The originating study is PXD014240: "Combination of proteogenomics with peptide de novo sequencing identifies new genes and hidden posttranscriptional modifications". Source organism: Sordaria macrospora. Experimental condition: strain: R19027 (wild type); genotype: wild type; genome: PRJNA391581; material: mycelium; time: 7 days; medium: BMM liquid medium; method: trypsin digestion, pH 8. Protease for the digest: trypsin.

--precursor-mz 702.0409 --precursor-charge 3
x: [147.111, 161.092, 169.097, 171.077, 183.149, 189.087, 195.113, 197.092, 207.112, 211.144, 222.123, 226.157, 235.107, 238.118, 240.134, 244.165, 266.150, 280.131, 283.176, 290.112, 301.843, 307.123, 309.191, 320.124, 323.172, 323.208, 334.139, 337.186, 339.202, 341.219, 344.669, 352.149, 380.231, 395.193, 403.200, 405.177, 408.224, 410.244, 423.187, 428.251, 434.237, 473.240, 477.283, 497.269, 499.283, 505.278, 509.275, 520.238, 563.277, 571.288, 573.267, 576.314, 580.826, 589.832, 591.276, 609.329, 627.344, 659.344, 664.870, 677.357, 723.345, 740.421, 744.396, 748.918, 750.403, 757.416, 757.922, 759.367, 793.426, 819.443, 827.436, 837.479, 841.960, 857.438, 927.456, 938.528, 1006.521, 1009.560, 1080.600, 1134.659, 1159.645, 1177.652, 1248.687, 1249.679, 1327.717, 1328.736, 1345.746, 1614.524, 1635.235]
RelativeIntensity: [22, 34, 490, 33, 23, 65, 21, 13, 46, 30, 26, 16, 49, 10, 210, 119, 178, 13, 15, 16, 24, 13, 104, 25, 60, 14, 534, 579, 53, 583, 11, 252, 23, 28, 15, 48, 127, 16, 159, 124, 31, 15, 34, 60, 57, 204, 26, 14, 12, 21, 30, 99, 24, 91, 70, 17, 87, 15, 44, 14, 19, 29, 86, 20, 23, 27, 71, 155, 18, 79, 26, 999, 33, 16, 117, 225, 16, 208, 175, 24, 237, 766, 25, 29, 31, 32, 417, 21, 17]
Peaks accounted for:
147.111,y1 +K
244.165,y2 +P
341.219,y3 +P
428.251,y4 +S
499.283,y5 +A
627.344,y6 +Q
740.421,y7 +L
837.479,y8 +P
938.528,y9 +T
1009.560,y10 +A
505.278,y10^2
1080.600,y11 +A
1177.652,y12 +P
1248.687,y13 +A
1345.746,y14 +P
757.416,y16^2 +PA
189.087,b2 +ST
352.149,b3 +Y
423.187,b4 +A
520.238,b5 +P
591.276,b6 +A
759.367,b8 +PA
927.456,b10 +PA
323.208,y3-H2O
410.244,y4-H2O
609.329,y6-H2O
1159.645,y12-H2O
580.826,y12-NH3^2
1327.717,y14-H2O
1328.736,y14-NH3
664.870,y14-NH3^2
748.918,y16-NH3^2
171.077,b2-H2O
334.139,b3-H2O
405.177,b4-H2O
573.267,b6-H2O
161.092,a2
395.193,a4
563.277,a6
169.097,internal AP
183.149,internal PL-CO
195.113,internal PP
207.112,internal YA-CO
211.144,internal PL
235.107,internal YA
240.134,internal APA
266.150,internal PAP
337.186,internal APAP
339.202,internal PLQ
403.200,internal YAPA
408.224,internal PAPAA
434.237,internal PAPAP
497.269,internal PLQAS
Leading candidate: STYAPAPAPAPAATPLQASPPK
Confidence: high
PTMs: none
Source protein: RSC complex subunit Rsc7 (SMACR_02795, A0A8S9A1W3)
Protein's organism: Sordaria macrospora